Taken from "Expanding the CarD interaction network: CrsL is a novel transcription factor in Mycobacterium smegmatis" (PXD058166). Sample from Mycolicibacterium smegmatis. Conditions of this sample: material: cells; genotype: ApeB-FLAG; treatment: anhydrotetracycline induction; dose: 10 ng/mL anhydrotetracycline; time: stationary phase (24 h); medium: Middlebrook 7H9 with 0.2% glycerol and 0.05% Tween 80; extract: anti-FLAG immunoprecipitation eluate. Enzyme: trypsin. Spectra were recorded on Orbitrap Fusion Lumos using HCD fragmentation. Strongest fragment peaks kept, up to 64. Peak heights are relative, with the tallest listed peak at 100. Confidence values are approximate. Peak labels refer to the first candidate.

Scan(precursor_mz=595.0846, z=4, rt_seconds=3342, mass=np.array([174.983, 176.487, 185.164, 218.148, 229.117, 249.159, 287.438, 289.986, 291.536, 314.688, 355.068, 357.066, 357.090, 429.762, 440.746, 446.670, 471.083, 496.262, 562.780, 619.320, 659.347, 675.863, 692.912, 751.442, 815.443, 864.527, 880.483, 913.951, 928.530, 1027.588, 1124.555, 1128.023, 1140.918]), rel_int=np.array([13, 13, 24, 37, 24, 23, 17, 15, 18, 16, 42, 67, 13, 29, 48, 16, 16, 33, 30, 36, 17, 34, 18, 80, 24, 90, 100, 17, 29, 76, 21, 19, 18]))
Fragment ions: 218.148 y2 | 880.483 y8 | 440.746 y8^2 | 1124.555 y10 | 562.780 y10^2 | 619.320 y11^2 | 675.863 y12^2 | 751.442 b7 | 864.527 b8 | 1027.588 b9 | 496.262 y9-H2O^2 | 185.164 a2 | 229.117 int. DI
Ranked matches:
* VLVRPADIYLLDEPLSHLDAK, probability 0.90
Molecular formula: C109H177N27O32
Matched intensity: 59%
Bonds covered: 7 of 20
Measured neutral mass: 2376.309 Da
Order not shown by the fragments: V1-D7, D12-E13, P14-D19, A20-K21